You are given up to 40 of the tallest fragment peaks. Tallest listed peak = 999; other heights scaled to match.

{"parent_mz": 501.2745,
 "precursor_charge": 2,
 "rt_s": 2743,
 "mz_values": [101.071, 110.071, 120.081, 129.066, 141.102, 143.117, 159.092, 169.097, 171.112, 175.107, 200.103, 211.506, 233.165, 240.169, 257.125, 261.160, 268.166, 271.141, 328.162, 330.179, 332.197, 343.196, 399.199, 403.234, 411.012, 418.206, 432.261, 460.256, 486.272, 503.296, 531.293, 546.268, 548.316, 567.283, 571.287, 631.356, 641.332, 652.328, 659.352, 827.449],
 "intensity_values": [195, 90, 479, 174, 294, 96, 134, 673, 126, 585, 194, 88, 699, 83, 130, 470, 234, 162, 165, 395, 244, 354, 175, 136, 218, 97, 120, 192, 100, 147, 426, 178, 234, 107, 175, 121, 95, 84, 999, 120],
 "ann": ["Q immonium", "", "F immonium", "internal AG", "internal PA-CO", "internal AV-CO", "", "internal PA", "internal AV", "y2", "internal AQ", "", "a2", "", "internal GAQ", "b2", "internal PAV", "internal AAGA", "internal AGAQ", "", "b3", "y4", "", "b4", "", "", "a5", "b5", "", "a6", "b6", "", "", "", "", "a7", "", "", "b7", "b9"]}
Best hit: LFAAGAQPAVG
Confidence: very strong
Formula: C46H72N12O13 | Calculated mass: 1000.5342 Da | Intensity explained: 77% | Cleavages seen: 7 of 10 | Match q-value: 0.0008 | Observed mass: 1000.534 Da | Termini: one end was not made by the enzyme

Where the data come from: Proteins were subjected to digestion with trypsin. These are HCD spectra acquired on Q Exactive.